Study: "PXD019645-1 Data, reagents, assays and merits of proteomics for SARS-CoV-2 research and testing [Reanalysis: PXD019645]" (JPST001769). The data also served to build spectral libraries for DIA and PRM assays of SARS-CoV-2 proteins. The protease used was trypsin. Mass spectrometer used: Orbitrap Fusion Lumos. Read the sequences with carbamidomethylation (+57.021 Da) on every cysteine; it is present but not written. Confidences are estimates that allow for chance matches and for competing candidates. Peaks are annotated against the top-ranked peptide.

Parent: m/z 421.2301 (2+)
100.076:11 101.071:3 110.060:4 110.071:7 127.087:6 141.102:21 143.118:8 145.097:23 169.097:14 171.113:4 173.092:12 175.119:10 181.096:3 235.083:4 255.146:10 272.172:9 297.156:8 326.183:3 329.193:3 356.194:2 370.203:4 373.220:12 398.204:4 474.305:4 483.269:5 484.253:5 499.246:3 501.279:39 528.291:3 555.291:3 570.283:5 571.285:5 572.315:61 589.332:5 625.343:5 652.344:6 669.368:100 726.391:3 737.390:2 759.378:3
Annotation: 101.07 is immonium Q | 141.10 is int. PA-CO | 145.10 is a2+ | 169.10 is int. PA | 173.09 is b2+ | 175.12 is y1+ | 255.15 is y2-NH3+ | 272.17 is y2+ | 297.16 is int. PAQ | 326.18 is y6-H2O++ | 356.19 is y3-NH3+ | 373.22 is y3+ | 398.20 is int. TPAQ | 483.27 is y4-H2O+ | 484.25 is y4-NH3+ | 501.28 is y4+ | 555.29 is y5-NH3+ | 570.28 is b6+ | 572.32 is y5+ | 652.34 is y6-NH3+ | 669.37 is y6+
First choice: ATPAQTPR [0.99]
Modifications: none | Mass error: +0.3 ppm | Share of listed intensity explained: 80% | Cleavages seen: 6 of 7 | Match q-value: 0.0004 | Order taken from the database: A1-T2